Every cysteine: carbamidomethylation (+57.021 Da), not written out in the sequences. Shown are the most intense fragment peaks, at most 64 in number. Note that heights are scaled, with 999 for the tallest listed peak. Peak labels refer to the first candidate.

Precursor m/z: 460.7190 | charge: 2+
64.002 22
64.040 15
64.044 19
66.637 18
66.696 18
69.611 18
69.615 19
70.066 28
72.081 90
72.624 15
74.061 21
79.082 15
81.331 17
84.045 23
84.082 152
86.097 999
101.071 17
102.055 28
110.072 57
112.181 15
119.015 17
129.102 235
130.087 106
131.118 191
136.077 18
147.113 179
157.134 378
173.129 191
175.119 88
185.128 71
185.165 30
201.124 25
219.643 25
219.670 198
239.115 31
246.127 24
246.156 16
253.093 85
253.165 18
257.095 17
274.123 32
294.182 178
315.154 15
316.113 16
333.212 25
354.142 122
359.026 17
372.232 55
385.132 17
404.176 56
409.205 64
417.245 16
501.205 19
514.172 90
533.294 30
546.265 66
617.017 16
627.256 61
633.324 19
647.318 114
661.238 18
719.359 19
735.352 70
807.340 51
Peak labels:
147.113 → y1 +K
294.182 → y2 +F
409.205 → y3 +D
546.265 → y4 +H
647.318 → y5 +T
807.340 → y6 +C
404.176 → y6²⁺
274.123 → b2 +LC
627.256 → b5 +THD
129.102 → y1-H2O
130.087 → y1-NH3
315.154 → y5-H2O²⁺
246.127 → a2
239.115 → internal TH
253.093 → internal HD
354.142 → internal THD
514.172 → internal CTHD
74.061 → Imm-T
84.082 → Imm-K-NH3
86.097 → Imm-L/I
110.072 → Imm-H
Proposed sequence: LCTHDFK (99%)
Formula: C40H61N11O12S
Mass error: +1.4 ppm
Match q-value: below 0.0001
Precursor neutral mass: 919.423 Da
Stretches of unproven order: none

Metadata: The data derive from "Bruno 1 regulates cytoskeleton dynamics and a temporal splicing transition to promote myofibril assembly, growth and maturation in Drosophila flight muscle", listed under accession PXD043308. Origin (species): Drosophila melanogaster. The study examines how the CELF family RNA-binding protein Bruno 1 (Bru1) controls myofibril assembly, growth and maturation and a developmental splicing transition in Drosophila indirect flight muscle. Whole-proteome label-free mass spectrometry compared control (w1118) and bru1 mutant (bru1M2) flight muscle at 72 h after puparium formation and in 1-day adults, with 4 biological replicates per genotype, alongside mRNA-Seq. Experimental condition: material: flight muscle. Protease used: trypsin. Note that the data were acquired on Q Exactive HF with HCD fragmentation.